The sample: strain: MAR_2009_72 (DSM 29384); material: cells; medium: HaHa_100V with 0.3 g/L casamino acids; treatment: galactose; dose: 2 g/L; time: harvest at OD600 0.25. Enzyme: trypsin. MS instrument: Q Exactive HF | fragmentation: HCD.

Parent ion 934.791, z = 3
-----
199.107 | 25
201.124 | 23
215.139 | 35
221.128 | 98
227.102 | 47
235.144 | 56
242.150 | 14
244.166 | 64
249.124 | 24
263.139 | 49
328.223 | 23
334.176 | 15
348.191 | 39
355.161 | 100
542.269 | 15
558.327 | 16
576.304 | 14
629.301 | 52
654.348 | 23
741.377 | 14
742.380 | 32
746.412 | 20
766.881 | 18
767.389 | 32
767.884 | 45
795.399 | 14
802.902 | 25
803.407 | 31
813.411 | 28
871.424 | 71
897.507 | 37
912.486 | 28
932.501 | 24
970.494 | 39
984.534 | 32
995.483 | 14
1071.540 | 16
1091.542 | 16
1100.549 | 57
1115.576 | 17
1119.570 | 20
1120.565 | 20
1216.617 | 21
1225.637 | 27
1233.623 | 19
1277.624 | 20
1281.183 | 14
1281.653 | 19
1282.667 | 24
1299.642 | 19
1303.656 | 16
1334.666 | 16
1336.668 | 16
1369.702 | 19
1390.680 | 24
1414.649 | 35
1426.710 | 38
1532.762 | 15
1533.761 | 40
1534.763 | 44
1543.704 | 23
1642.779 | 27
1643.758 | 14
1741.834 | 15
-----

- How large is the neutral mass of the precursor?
  The neutral mass is 2801.351 Da, from (m/z − 1.00728) × 3.

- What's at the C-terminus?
  That is lysine (K).

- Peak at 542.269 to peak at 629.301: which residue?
  The spacing of 87.032 matches serine (S), whose residue mass is 87.032.

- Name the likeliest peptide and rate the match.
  {"TFPEQPLTFVVEDNNTVEISSNHGK": 0.99}

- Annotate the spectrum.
  a2 221.128
b2 249.124
int(TFV) 348.191
int(PEQ) 355.161
y5 542.269
int(PLTFV) 558.327
y6 629.301
y7 742.380
b7-H2O 795.399
b7 813.411
y8 871.424
y9 970.494
y18^2+ 995.483
y10 1071.540
y20-H2O^2+ 1091.542
y20^2+ 1100.549
y23^2+ 1277.624
y12 1299.642
y13 1414.649
y14 1543.704
y15 1642.779
y16 1741.834